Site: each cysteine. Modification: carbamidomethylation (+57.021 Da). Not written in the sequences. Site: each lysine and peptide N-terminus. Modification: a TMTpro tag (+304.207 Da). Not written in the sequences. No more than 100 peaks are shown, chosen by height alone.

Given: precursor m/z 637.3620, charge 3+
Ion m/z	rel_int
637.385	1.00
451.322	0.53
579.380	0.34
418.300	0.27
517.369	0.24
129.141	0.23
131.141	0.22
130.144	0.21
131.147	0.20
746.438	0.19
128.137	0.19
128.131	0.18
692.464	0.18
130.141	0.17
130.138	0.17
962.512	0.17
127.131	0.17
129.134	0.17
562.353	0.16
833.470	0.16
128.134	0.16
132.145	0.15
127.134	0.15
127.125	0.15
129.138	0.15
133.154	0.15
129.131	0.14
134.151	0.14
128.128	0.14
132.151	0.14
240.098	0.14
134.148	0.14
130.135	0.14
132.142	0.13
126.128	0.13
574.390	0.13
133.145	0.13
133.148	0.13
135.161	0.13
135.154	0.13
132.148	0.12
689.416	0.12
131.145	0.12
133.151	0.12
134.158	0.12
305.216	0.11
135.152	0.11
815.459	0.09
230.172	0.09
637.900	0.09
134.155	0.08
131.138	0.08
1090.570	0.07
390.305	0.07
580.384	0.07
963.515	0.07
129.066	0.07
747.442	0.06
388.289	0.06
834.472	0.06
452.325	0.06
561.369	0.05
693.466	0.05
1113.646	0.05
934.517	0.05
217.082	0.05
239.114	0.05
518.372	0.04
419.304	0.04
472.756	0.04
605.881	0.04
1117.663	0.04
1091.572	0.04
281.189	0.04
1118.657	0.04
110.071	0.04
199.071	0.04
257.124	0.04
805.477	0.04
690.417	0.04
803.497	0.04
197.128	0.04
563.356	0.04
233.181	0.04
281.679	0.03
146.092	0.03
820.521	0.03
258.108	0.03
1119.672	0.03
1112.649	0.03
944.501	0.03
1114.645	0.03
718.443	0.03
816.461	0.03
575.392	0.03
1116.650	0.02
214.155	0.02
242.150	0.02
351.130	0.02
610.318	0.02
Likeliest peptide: IVGN(deam)GSEQQLQK [probable]
Mods: deamidation on N4
Chemical formula: C70[13C]14H142N18[15N]4O27
Precursor mass error: -6.5 ppm
Matched intensity: 83%
Bond coverage: 11 of 11
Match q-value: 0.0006
Source protein: Rab GTPase-activating protein 1 (RABGAP1, Q9Y3P9)
Position in protein: 51-62
Organism: Homo sapiens
Residues whose order the peaks leave open: none
Explained peaks: 451.322 y1, 579.380 y2, 692.464 y3, 820.521 y4, 418.300 b1, 517.369 b2, 574.390 b3, 689.416 b4, 746.438 b5, 833.470 b6, 962.512 b7, 1090.570 b8, 561.369 y2-H2O, 562.353 y2-NH3, 281.679 y2-NH3²⁺, 803.497 y4-NH3, 815.459 b6-H2O, 944.501 b7-H2O, 390.305 a1, 718.443 a5, 805.477 a6, 934.517 a7, 199.071 int SE-H2O, 214.155 int QL-CO, 217.082 int SE, 240.098 int EQ-H2O, 242.150 int QL, 257.124 int QQ, 258.108 int EQ, 305.216 cleaved tag, 126.128 tag reporter, 127.125 tag reporter, 127.131 tag reporter, 127.134 tag reporter, 128.128 tag reporter, 128.131 tag reporter, 128.134 tag reporter, 128.137 tag reporter, 129.131 tag reporter, 129.134 tag reporter, 129.138 tag reporter, 129.141 tag reporter, 130.135 tag reporter, 130.138 tag reporter, 130.141 tag reporter, 130.144 tag reporter, 131.138 tag reporter, 131.141 tag reporter, 131.145 tag reporter, 131.147 tag reporter, 132.142 tag reporter, 132.145 tag reporter, 132.148 tag reporter, 132.151 tag reporter, 133.145 tag reporter, 133.148 tag reporter, 133.151 tag reporter, 133.154 tag reporter, 134.148 tag reporter, 134.151 tag reporter, 134.155 tag reporter, 134.158 tag reporter, 135.152 tag reporter, 135.154 tag reporter, 135.161 tag reporter, 419.304 b1+i, 452.325 y1+i, 518.372 b2+i, 563.356 y2-NH3+i, 575.392 b3+i, 580.384 y2+i, 690.417 b4+i, 693.466 y3+i, 747.442 b5+i, 816.461 b6-H2O+i, 834.472 b6+i, 963.515 b7+i, 1091.572 b8+i

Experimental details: Sample origin: Homo sapiens. Conditions of this sample: material: cells. The peptides come from proteins digested with trypsin. Note that fragmentation was by HCD.